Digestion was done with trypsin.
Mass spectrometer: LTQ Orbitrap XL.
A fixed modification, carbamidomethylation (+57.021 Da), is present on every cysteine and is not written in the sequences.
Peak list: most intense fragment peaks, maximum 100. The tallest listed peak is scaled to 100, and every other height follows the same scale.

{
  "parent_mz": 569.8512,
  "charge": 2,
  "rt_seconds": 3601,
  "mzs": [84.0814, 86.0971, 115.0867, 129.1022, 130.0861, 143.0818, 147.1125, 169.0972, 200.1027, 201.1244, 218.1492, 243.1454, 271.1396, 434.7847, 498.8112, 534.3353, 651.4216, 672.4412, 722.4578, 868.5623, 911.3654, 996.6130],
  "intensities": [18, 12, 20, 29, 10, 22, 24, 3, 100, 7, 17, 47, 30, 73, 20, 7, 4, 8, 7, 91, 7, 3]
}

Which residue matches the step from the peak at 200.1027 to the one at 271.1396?
The peaks are 71.0369 apart, matching alanine (A) with residue mass 71.0371.

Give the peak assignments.
ion	m/z
immonium K-NH3	84.08
immonium L/I	86.10
a2+	115.09
y1-H2O+	129.10
y1-NH3+	130.09
b2+	143.08
y1+	147.11
internal AP	169.10
b3+	200.10
y2-NH3+	201.12
y2+	218.15
a4+	243.15
b4+	271.14
y8++	434.78
y10++	498.81
y11++	534.34
internal PVKVNI	651.42
y6+	672.44
y8+	868.56
y10+	996.61

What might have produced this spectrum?
1) AAGAPVKVNIAK [very high]

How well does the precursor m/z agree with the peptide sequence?
The computed m/z is 569.8508; the error is therefore +0.7 ppm.

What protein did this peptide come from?
Ubiquinol-cytochrome c reductase iron-sulfur subunit (petA, Q88N95), residues 45 to 56.

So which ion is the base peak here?
Assignment for m/z 200.1027: b3+, i.e. the first 3 residues (AAG), charge 1+.